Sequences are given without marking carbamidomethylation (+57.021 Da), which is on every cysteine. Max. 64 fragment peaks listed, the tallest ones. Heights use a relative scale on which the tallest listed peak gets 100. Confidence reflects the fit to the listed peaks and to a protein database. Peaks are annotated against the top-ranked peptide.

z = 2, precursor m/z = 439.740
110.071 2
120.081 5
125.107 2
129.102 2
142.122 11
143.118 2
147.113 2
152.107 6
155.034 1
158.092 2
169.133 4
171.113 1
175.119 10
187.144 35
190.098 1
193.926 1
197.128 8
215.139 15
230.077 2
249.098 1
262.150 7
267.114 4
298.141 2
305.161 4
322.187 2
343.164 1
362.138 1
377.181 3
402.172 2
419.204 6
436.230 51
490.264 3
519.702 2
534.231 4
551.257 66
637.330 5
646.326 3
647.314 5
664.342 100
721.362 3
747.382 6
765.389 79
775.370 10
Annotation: 175.119 is y1 +R, 322.187 is y2 +F, 436.230 is y3 +N, 551.257 is y4 +D, 664.342 is y5 +I, 765.389 is y6 +T, 215.139 is b2 +LT, 158.092 is y1-NH3, 305.161 is y2-NH3, 419.204 is y3-NH3, 534.231 is y4-NH3, 646.326 is y5-H2O, 647.314 is y5-NH3, 747.382 is y6-H2O, 197.128 is b2-H2O, 187.144 is a2, 230.077 is internal-DN, 343.164 is internal-IDN, 120.081 is imm(F)
Likeliest peptide: LTIDNFR (99%)
Bond coverage: 6 of 6 | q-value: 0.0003 | Precursor neutral mass: 877.465 Da | Order not fixed by the main ion series: none

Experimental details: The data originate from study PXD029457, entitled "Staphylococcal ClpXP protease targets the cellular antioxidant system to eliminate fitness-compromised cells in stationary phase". Organism: Staphylococcus aureus. Enzyme: trypsin. The measurements were made on Orbitrap Fusion Lumos.